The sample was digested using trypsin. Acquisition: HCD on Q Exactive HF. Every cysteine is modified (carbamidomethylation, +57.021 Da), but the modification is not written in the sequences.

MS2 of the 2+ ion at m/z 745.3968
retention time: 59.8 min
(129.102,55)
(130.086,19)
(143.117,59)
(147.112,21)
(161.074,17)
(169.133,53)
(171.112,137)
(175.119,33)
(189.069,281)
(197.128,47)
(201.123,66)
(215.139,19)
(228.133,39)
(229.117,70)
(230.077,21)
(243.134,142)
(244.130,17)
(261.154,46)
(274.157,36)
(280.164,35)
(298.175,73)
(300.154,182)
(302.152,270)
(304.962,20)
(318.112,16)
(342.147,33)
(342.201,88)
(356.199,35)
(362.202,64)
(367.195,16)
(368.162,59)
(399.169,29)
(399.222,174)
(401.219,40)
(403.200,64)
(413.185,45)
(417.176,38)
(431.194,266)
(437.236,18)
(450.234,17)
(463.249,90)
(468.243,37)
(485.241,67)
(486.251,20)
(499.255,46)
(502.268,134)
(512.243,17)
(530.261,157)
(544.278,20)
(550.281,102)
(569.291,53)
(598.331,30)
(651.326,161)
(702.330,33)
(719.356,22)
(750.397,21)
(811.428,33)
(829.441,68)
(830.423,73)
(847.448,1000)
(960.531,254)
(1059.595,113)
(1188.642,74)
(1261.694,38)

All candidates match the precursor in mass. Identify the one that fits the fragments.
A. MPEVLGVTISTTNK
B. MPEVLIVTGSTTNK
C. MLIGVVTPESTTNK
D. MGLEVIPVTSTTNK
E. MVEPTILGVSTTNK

MGLEVIPVTSTTNK, labeled D. b and y ions with a match: 6 for A, 6 for B, 5 for C, 15 for D and 5 for E.

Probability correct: 0.99
Ions assigned: y1 = 147.112; y2 = 261.154; y3 = 362.202; y4 = 463.249; y5 = 550.281; y6 = 651.326; y7 = 750.397; y8 = 847.448; y9 = 960.531; y10 = 1059.595; y11 = 1188.642; b2 = 189.069; b3 = 302.152; b4 = 431.194; b5 = 530.261; y1-H2O = 129.102; y1-NH3 = 130.086; y2-NH3 = 244.130; y8-H2O = 829.441; y8-NH3 = 830.423; b4-H2O = 413.185; a2 = 161.074; a3 = 274.157; a4 = 403.200; a5 = 502.268; internal GL-CO = 143.117; internal PV-CO = 169.133; internal GL = 171.112; internal PV = 197.128; internal VT = 201.123; internal LE-CO = 215.139; internal EV = 229.117; internal LE = 243.134; internal PVT-H2O = 280.164; internal PVT = 298.175; internal GLE = 300.154; internal LEV = 342.201; internal GLEV = 399.222; internal PVTST = 486.251